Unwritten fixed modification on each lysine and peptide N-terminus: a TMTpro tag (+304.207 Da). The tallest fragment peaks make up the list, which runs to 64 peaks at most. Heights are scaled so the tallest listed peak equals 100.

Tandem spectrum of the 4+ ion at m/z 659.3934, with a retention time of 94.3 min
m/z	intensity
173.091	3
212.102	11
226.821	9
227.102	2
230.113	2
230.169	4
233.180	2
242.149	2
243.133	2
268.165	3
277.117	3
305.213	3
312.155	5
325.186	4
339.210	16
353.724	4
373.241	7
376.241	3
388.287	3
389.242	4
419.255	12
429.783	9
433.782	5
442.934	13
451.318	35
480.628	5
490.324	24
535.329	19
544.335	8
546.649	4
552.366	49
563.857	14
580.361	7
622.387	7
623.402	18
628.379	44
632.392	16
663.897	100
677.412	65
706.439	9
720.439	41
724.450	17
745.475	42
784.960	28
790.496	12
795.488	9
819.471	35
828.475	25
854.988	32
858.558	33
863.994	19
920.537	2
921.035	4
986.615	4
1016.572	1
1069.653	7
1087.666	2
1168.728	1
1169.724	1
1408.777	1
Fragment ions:
451.32  y1 +K
552.37  y2 +T
623.40  y3 +A
724.45  y4 +T
795.49  y5 +A
433.78  b2++ +EK
490.32  b3++ +I
563.86  b4++ +F
628.38  b5++ +E
663.90  b6++ +A
720.44  b7++ +L
784.96  b8++ +E
828.48  b9++ +S
863.99  b10++ +A
920.54  b11++ +L
706.44  y4-H2O
353.72  y4-H2O++
389.24  y5-H2O++
819.47  b9-H2O++
854.99  b10-H2O++
173.09  AT internal
243.13  LE internal
277.12  FE internal
305.21  intact tag
921.04  b11++ isotope
Hits: {"EKIFEALESALATATK": 0.99}
Mods: only the fixed ones
Precursor error: -0.6 ppm
Intensity explained: 61%
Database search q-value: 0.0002
Order not shown by the fragments: E1-K2
Apparently also in the isolation window: VLDLLQTVIPEK, 3+, precursor 659.41. Ions: y2 580.36, b3 632.39, y3 677.41, b4 745.48, y4 790.50, b5 858.56, b6 986.62, b7 1087.67

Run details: For digestion, trypsin was used. Spectra from Orbitrap Fusion Lumos.